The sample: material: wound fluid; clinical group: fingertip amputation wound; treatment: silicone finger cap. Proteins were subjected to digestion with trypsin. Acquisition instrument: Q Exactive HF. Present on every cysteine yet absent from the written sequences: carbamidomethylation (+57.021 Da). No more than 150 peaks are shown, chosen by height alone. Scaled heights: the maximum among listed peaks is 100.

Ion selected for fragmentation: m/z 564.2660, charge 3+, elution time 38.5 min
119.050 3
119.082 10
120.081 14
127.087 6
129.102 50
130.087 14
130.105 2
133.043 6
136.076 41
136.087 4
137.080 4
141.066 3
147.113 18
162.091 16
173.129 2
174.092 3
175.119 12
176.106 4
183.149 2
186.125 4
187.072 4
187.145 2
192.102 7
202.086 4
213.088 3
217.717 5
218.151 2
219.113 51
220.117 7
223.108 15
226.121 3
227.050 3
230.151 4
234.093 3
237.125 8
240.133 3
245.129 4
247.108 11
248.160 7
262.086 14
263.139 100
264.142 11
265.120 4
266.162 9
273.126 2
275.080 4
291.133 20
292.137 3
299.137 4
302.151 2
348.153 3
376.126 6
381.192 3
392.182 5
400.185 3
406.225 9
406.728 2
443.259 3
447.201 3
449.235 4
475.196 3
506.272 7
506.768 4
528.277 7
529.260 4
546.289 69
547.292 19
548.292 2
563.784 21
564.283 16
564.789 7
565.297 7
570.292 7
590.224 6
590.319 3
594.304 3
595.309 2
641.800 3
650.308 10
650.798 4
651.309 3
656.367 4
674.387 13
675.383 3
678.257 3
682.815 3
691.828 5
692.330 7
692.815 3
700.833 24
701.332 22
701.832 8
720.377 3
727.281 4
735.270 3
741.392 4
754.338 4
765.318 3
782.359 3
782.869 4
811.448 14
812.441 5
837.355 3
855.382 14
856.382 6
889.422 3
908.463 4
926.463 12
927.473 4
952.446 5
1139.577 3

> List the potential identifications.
{"[Delta:H(2)C(2)]-TYTCNVDHKPSNTK": "probable, 85%", "something else": "unlikely, 15%"}

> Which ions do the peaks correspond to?
147.113 = y1, 248.160 = y2, 449.235 = y4, 546.289 = y5, 674.387 = y6, 811.448 = y7, 406.225 = y7^2+, 926.463 = y8, 1139.577 = y10, 570.292 = y10^2+, 650.308 = y11^2+, 700.833 = y12^2+, 782.359 = y13^2+, 291.133 = b2, 392.182 = b3, 765.318 = b6, 129.102 = y1-H2O, 130.087 = y1-NH3, 230.151 = y2-H2O, 528.277 = y5-H2O, 529.260 = y5-NH3, 656.367 = y6-H2O, 908.463 = y8-H2O, 641.800 = y11-NH3^2+, 691.828 = y12-H2O^2+, 273.126 = b2-H2O, 263.139 = a2, 237.125 = internal YT-CO, 247.108 = internal YT-H2O, 262.086 = internal TC, 265.120 = internal YT, 266.162 = internal HK, 275.080 = internal CN, 299.137 = internal PSN, 376.126 = internal TCN, 400.185 = internal PSNT, 475.196 = internal TCNV, 133.043 = imm. C(cam), 136.076 = imm. Y, 130.105 = y1-H2O 13C, 137.080 = imm. Y 13C, 264.142 = a2 13C, 292.137 = b2 13C, 406.728 = y7^2+ 13C, 547.292 = y5 13C, 548.292 = y5 13C2, 692.330 = y12-H2O^2+ 13C, 701.332 = y12^2+ 13C, 701.832 = y12^2+ 13C2, 927.473 = y8 13C

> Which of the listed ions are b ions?
b2, b3 and b6.